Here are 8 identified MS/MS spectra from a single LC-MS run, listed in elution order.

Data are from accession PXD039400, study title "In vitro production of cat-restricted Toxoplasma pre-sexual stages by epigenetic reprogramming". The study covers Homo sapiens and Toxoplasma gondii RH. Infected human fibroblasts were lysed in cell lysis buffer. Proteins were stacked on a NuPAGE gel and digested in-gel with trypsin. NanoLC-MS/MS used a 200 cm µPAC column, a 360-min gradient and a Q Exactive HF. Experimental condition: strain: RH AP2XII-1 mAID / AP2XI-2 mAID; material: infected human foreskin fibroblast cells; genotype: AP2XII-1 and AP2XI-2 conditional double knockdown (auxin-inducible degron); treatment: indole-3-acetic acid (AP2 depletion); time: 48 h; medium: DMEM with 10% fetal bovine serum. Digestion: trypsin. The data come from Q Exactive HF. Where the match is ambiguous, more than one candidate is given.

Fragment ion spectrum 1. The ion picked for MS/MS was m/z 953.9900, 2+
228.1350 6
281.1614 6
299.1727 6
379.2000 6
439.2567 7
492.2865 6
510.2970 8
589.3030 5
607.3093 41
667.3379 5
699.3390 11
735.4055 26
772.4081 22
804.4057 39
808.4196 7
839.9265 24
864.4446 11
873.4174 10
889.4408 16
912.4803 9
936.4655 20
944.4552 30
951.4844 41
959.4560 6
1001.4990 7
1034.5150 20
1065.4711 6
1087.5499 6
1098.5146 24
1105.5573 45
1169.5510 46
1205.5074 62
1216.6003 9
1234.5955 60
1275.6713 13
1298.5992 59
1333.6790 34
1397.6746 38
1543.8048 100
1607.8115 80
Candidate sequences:
- QVAPLVEAM[Oxidation]SEKPEYAK picked at isotope +1 (secure)
Theoretical neutral mass: 1904.9554 Da
Intensity explained: 76%
Bond coverage: 10 of 16
Taxon: Toxoplasma gondii
What each peak is: {"b2": 228.1350, "b3-H2O": 281.1614, "b3": 299.1727, "b4-NH3": 379.2000, "int. PLVE": 439.2567, "b5-NH3": 492.2865, "int. PLVEA": 510.2970, "y5-H2O": 589.3030, "y5": 607.3093, "y12-CH4SO(2+)": 667.3379, "y12(2+)": 699.3390, "y6": 735.4055, "y14-CH4SO(2+)": 772.4081, "y14(2+)": 804.4057, "y15(2+)": 839.9265, "y7": 864.4446, "y8": 951.4844, "y9-CH4SO": 1034.5150, "y9": 1098.5146, "y10-CH4SO": 1105.5573, "y10": 1169.5510, "y11-CH4SO": 1234.5955, "y11": 1298.5992, "y12": 1397.6746, "y14-CH4SO": 1543.8048, "y14": 1607.8115}

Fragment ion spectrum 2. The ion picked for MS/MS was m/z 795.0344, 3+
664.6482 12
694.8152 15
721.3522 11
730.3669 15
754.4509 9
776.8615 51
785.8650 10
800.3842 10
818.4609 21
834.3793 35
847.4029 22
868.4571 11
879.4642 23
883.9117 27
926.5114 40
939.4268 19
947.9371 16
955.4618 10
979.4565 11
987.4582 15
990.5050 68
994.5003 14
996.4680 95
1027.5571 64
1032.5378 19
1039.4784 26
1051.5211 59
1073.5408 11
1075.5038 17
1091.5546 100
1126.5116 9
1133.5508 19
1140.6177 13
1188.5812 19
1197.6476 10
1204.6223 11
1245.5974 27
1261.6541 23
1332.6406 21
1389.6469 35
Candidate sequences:
- TMASPQVDYGSGHGDQATSGFIR picked at isotope +1 (secure)
Theoretical neutral mass: 2381.0706 Da
Intensity explained: 45%
Bond coverage: 13 of 22
Taxon: Toxoplasma gondii
What each peak is: {"y15(2+)": 776.8615, "y16(2+)": 834.3793, "y8": 879.4642, "y17(2+)": 883.9117, "y18-NH3(2+)": 939.4268, "y18(2+)": 947.9371, "y19-H2O(2+)": 987.4582, "y9": 994.5003, "y19(2+)": 996.4680, "y10": 1051.5211, "y21(2+)": 1075.5038, "y11": 1188.5812, "y12": 1245.5974, "y13": 1332.6406, "y14": 1389.6469}

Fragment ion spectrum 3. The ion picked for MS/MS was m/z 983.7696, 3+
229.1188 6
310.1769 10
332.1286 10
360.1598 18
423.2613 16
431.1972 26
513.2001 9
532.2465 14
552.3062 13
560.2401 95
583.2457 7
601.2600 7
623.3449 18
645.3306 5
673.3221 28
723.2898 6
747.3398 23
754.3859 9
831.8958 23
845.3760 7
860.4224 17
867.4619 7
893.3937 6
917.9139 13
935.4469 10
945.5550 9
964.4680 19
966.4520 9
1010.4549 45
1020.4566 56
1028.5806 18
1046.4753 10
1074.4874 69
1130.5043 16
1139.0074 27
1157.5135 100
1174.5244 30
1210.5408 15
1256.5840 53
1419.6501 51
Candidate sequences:
- SAGAENAAEGAGQGDSGVYVHC[Carbamidomethyl]IWEQER picked at isotope +1 (probable)
Theoretical neutral mass: 2947.2791 Da
Intensity explained: 59%
Bond coverage: 12 of 27
Taxon: Toxoplasma gondii
What each peak is: {"b6-NH3": 513.2001, "b7-H2O": 583.2457, "b7": 601.2600, "y5": 747.3398, "y13(2+)": 831.8958, "y6": 860.4224, "y15(2+)": 917.9139, "y17(2+)": 1010.4549, "y7": 1020.4566, "y19(2+)": 1074.4874, "y20-NH3(2+)": 1130.5043, "y20(2+)": 1139.0074, "y8": 1157.5135, "y21(2+)": 1174.5244, "y9": 1256.5840, "y10": 1419.6501}

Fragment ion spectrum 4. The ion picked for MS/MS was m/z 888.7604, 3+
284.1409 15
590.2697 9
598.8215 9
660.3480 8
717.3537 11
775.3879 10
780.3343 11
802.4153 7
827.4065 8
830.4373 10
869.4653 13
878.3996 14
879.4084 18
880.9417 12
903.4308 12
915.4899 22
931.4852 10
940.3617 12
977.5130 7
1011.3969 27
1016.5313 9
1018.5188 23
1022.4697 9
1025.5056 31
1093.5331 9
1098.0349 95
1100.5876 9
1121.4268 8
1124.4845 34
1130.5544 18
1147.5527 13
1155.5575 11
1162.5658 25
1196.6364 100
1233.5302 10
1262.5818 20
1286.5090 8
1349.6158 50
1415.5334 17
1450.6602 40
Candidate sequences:
- AGGPADPAEHPEKFENLQDAIEAEK picked at isotope +1 (probable)
Theoretical neutral mass: 2662.2511 Da
Intensity explained: 22%
Bond coverage: 8 of 24
Taxon: Toxoplasma gondii
What each peak is: {"y6": 660.3480, "y7": 775.3879, "y15(2+)": 880.9417, "y8": 903.4308, "y9": 1016.5313, "y19(2+)": 1098.0349, "y10": 1130.5544, "y20(2+)": 1155.5575}

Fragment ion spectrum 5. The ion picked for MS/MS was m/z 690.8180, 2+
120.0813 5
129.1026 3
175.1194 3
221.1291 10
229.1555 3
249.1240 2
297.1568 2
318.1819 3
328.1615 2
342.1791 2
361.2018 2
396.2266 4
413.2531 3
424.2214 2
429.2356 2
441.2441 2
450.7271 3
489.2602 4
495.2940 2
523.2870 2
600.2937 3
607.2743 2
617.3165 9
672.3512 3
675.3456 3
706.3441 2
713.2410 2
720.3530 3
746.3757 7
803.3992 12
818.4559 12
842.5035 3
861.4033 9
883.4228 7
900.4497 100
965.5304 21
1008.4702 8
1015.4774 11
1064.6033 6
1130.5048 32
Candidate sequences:
- TFDDPWQQWR picked at isotope +2 (secure)
Theoretical neutral mass: 1377.6102 Da
Intensity explained: 64%
Bond coverage: 8 of 9
Taxon: Toxoplasma gondii
What each peak is: {"F immonium": 120.0813, "y1": 175.1194, "a2": 221.1291, "b2": 249.1240, "y2": 361.2018, "y6(2+)": 450.7271, "y3": 489.2602, "y4-NH3": 600.2937, "y4": 617.3165, "y5": 803.3992, "y6-NH3": 883.4228, "y6": 900.4497, "y7": 1015.4774, "y8": 1130.5048}

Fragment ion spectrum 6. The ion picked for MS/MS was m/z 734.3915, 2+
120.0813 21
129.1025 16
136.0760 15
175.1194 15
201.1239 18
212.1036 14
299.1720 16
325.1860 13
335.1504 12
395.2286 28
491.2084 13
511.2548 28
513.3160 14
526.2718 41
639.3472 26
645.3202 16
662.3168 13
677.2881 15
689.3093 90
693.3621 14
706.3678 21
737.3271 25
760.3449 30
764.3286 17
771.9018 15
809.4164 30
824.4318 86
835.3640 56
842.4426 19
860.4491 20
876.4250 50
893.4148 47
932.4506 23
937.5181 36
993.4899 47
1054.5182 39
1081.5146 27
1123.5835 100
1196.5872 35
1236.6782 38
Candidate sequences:
- QTIADIGQIMFTK picked at isotope +2 (secure)
Theoretical neutral mass: 1464.7647 Da
Intensity explained: 44%
Bond coverage: 7 of 12
Taxon: Toxoplasma gondii
What each peak is: {"F immonium": 120.0813, "y1-H2O": 129.1025, "b2-H2O": 212.1036, "int. IGQ": 299.1720, "b3-H2O": 325.1860, "y3": 395.2286, "b5-H2O": 511.2548, "y4": 526.2718, "y5": 639.3472, "b8-H2O": 809.4164, "y7": 824.4318, "y8": 937.5181, "b10-NH3": 1054.5182, "y10": 1123.5835, "y11": 1236.6782}

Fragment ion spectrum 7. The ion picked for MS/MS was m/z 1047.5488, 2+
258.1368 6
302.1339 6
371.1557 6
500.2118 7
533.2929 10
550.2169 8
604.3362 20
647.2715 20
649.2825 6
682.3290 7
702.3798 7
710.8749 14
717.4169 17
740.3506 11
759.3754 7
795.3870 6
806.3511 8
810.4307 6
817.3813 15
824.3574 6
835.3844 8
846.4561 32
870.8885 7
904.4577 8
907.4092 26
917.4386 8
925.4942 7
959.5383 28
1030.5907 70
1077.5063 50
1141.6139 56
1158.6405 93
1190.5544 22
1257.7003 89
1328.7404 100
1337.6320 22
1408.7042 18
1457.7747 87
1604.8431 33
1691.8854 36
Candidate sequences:
- VSVDSFEAVQALELAEKEK picked at isotope +2 (secure)
Theoretical neutral mass: 2091.0736 Da
Intensity explained: 70%
Bond coverage: 12 of 18
Taxon: Toxoplasma gondii
What each peak is: {"int. SVD": 302.1339, "y4": 533.2929, "y5": 604.3362, "y6": 717.4169, "b8-H2O": 817.3813, "b8": 835.3844, "y7": 846.4561, "y8": 959.5383, "y9": 1030.5907, "y10-NH3": 1141.6139, "y10": 1158.6405, "y11": 1257.7003, "y12": 1328.7404, "y13": 1457.7747, "y14": 1604.8431, "y15": 1691.8854}

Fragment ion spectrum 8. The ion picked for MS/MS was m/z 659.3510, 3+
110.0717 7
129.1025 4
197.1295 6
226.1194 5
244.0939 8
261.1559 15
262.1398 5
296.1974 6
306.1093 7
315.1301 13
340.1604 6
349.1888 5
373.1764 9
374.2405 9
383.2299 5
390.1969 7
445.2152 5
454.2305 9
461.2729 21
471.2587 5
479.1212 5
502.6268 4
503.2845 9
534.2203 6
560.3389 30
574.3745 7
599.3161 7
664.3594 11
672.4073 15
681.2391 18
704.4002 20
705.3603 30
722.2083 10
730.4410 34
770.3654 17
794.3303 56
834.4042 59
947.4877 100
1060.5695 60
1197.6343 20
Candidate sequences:
- NPQLDPLHLLEAMLQDK picked at isotope +1 (secure)
Theoretical neutral mass: 1974.0244 Da
Intensity explained: 56%
Bond coverage: 10 of 16
Taxon: Toxoplasma gondii
What each peak is: {"H immonium": 110.0717, "y1-H2O": 129.1025, "int. PQ": 226.1194, "int. QD": 244.0939, "y2": 262.1398, "b3": 340.1604, "y3-NH3": 373.1764, "y3": 390.1969, "int. LEAM": 445.2152, "int. PQLD": 454.2305, "y4": 503.2845, "int. PLHLL": 574.3745, "y10(2+)": 599.3161, "y12(2+)": 704.4002, "y6": 705.3603, "y7": 834.4042, "y8": 947.4877, "y9": 1060.5695, "y10": 1197.6343}